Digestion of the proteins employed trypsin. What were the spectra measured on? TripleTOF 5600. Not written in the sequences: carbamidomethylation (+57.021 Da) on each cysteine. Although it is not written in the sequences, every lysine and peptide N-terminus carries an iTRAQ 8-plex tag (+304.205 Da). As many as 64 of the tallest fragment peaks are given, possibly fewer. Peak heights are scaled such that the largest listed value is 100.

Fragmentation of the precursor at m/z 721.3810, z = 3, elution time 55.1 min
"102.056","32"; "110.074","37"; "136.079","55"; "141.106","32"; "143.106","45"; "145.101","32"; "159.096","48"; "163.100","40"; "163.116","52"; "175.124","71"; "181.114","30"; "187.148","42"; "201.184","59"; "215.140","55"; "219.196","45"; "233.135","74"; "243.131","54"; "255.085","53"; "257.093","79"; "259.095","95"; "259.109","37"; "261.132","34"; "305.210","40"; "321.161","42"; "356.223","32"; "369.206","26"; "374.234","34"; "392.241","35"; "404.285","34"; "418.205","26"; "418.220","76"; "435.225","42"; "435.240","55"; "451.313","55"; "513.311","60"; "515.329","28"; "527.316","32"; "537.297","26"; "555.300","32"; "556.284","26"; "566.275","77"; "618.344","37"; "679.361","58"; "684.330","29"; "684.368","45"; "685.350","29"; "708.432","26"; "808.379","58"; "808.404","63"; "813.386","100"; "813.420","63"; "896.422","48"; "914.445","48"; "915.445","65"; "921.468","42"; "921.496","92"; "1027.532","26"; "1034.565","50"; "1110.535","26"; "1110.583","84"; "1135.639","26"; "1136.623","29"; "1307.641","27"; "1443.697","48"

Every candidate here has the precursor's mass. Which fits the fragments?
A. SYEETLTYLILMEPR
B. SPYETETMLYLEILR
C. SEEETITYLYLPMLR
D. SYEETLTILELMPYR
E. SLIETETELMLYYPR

It's D: SYEETLTILELMPYR.

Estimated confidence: 0.99
Fragment ions: 102.06: immonium E, 321.16: y2-NH3, 392.24: b1, 418.21: y3-NH3, 435.24: y3, 527.32: a2, 537.30: b2-H2O, 555.30: b2, 566.28: y4, 679.36: y5, 808.40: y6, 813.39: b4, 896.42: b5-H2O, 914.45: b5, 921.50: y7, 1027.53: b6, 1034.57: y8, 1110.58: b7-H2O, 1135.64: y9